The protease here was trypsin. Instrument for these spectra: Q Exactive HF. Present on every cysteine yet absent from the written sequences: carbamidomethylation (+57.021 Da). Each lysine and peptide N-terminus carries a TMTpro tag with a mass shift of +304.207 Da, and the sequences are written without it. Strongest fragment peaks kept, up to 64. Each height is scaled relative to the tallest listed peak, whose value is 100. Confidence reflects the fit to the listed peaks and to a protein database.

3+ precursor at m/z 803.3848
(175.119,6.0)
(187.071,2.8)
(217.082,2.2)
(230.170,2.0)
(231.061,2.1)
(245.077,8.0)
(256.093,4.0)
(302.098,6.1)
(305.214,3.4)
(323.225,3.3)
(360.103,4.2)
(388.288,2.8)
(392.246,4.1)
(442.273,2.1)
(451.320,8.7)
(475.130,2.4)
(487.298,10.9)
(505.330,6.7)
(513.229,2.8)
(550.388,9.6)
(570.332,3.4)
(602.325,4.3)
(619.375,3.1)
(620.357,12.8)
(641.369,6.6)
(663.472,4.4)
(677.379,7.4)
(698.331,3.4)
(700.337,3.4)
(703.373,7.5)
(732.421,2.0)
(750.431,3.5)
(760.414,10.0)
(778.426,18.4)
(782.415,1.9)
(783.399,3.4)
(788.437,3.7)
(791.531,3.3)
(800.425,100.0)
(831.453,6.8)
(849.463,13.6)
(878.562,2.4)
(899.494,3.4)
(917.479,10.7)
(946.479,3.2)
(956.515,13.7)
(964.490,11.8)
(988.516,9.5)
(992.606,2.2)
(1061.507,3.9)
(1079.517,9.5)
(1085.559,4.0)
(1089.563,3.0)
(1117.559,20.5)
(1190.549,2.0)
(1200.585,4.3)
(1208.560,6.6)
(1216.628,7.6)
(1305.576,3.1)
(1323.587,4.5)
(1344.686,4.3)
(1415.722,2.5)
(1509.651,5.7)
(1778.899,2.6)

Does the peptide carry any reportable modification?
Negative.

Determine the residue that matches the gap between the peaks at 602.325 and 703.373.
The match is threonine (T): gap 101.048, residue mass 101.048.

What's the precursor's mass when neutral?
The calculation (m/z − 1.00728) × 3 returns 2407.133 Da.

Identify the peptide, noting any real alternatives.
1. SIDGTADDEDEGVPTDQAIR [99%]

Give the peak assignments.
175.119 is y1, 187.071 is internal AD, 217.082 is internal TD, 231.061 is internal DD, 245.077 is internal DE, 302.098 is internal ADD, 305.214 is whole tag, 360.103 is internal DDE, 392.246 is b1, 475.130 is internal DDED, 487.298 is y4, 505.330 is b2, 513.229 is internal PTDQA, 602.325 is y5, 620.357 is b3, 677.379 is b4, 703.373 is y6, 750.431 is a5, 760.414 is b5-H2O, 778.426 is b5, 782.415 is y7-H2O, 783.399 is y7-NH3, 800.425 is y7, 831.453 is b6-H2O, 849.463 is b6, 899.494 is y8, 946.479 is b7-H2O, 956.515 is y9, 964.490 is b7, 1061.507 is b8-H2O, 1079.517 is b8, 1085.559 is y10, 1190.549 is b9-H2O, 1200.585 is y11, 1208.560 is b9, 1305.576 is b10-H2O, 1323.587 is b10, 1509.651 is b12

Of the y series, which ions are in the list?
y1, y4, y5, y6, y7, y8, y9, y10 and y11.

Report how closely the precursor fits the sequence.
Calculated m/z: 803.3843; error: +0.6 ppm.